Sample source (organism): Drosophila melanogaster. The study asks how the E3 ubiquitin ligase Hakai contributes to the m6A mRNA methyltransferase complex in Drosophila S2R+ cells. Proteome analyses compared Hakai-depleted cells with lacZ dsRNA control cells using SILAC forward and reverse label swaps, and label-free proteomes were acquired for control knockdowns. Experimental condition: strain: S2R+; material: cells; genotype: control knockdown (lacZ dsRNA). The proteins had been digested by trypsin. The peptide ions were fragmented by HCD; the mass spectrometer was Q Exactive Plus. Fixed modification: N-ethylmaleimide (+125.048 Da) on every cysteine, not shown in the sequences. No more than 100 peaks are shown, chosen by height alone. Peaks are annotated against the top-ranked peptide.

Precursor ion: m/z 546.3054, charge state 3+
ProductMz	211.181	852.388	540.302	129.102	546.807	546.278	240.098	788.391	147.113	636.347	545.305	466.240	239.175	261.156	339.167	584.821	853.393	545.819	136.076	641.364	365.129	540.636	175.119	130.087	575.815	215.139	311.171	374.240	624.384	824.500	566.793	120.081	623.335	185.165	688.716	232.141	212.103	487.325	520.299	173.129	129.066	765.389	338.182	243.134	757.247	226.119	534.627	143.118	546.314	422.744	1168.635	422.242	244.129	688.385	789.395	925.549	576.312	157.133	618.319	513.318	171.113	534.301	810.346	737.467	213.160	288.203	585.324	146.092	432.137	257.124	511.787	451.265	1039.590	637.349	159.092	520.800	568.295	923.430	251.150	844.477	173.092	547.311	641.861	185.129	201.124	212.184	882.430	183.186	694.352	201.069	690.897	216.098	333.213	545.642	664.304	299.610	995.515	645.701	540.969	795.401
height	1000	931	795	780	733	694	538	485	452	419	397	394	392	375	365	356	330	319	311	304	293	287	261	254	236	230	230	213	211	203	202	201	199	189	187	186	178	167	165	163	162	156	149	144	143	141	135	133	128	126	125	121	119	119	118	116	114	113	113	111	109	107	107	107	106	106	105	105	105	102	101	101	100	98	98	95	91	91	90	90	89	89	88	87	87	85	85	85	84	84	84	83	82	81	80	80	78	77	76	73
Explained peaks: 129.102 y1-H2O, 130.087 y1-NH3, 147.113 y1, 240.098 b2-NH3, 244.129 y2-NH3, 257.124 b2, 261.156 y2, 338.182 b3-H2O, 339.167 b3-NH3, 374.240 y3, 451.265 b4-H2O, 487.325 y4, 511.787 y9-NH3(2+), 520.299 y9(2+), 520.800 y9(2+) iso1, 540.302 parent-H2O(3+), 540.636 parent-H2O(3+) iso1, 540.969 parent-H2O(3+) iso2, 566.793 b10-H2O(2+), 575.815 y10-H2O(2+), 576.312 y10-H2O(2+) iso1, 584.821 y10(2+), 585.324 y10(2+) iso1, 623.335 b11-H2O(2+), 624.384 y5, 641.364 y11(2+), 641.861 y11(2+) iso1, 690.897 y12(2+), 694.352 b6-H2O, 737.467 y6, 795.401 b7-H2O, 824.500 y7, 882.430 b8-H2O, 925.549 y8, 995.515 b9-H2O, 1039.590 y9, 1168.635 y10
Possible sequences:
1. QQVLENTSLHIINK, 0.99
Calculated monoisotopic mass: 1635.8944 Da
Precursor error: -0.0 ppm
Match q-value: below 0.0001
Precursor neutral mass: 1635.894 Da
Residues whose order the peaks leave open: none
Likely also present: M(ox)HM(ox)PCLEGIYQR (3+), giving 175.119 y1, 432.137 b3, 466.240 y3, 636.347 y5, 757.247 b5, 765.389 y6